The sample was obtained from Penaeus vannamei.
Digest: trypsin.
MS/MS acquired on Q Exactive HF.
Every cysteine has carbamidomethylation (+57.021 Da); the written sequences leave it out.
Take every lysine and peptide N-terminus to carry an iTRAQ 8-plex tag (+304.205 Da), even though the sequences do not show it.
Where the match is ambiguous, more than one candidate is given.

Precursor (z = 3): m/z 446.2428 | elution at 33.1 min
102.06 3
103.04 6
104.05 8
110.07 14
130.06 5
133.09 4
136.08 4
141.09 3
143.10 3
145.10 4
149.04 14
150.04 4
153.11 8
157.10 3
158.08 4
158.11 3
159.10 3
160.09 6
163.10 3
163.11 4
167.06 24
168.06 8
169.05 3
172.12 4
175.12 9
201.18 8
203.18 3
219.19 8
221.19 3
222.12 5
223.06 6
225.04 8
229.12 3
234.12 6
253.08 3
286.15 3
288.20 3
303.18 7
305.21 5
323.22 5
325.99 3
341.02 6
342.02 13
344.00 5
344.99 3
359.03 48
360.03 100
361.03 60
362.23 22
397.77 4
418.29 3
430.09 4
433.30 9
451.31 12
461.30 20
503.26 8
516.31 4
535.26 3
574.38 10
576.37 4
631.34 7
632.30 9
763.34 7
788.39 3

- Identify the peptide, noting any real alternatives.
  GVLMEAEQR
Match probability: 0.99

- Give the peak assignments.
  imm E	102.06
imm M	104.05
y1	175.12
y2-NH3	286.15
y2	303.18
b1	362.23
a2	433.30
b2	461.30
y4	503.26
b3	574.38
y5	632.30
y6	763.34

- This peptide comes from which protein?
  Protein kinase C and casein kinase substrate in neurons protein 2 (C7M84_007727, A0A3R7M5X2), residues 84 to 92.